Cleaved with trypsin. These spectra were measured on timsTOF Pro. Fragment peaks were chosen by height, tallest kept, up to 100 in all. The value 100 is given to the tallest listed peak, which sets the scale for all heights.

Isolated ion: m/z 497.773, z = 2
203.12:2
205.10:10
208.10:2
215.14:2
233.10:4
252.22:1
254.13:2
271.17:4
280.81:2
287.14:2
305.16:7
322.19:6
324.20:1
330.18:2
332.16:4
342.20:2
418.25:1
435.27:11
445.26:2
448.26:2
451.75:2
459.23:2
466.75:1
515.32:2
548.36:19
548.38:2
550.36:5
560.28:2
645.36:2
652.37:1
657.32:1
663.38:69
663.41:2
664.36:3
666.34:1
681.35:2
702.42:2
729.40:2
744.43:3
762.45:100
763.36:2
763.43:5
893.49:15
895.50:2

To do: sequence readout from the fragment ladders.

Precursor m/z 497.773 at 2+ works out to 993.531 Da neutral mass.

y ladder from the C-terminus, baseline water + proton = 19.018:
y2 322.19: +303.17 = a gap, perhaps F + R
y3 435.27: +113.08 = L/I
y4 548.36: +113.09 = L/I
y5 663.38: +115.02 = D
y6 762.45: +99.07 = V
y7 893.49: +131.04 = M
Subtract the last y ion from the whole peptide (MH+): 101.05 = T

b ladder from the N-terminus, baseline proton = 1.007:
b2 233.10: +232.09 = a gap, perhaps M + T
b3 332.16: +99.06 = V
b5 560.28: +228.12 = a gap, perhaps D + L/I, or E + V
Step from the last b ion to MH+ less water: 416.25 = an unread stretch

From these steps alone: TMVDLL<gap 303.17>. Any L could be I.

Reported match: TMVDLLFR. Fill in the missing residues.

FR weighs 303.170, for the gap of 303.17.
Whole peptide: calculated 993.532 Da, measured 993.531.

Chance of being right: 0.99
Fragment ions: 205.10 -> a2 | 233.10 -> b2 | 305.16 -> y2-NH3 | 322.19 -> y2 | 332.16 -> b3 | 418.25 -> y3-NH3 | 435.27 -> y3 | 548.36 -> y4 | 560.28 -> b5 | 645.36 -> y5-H2O | 663.38 -> y5 | 744.43 -> y6-H2O | 762.45 -> y6 | 893.49 -> y7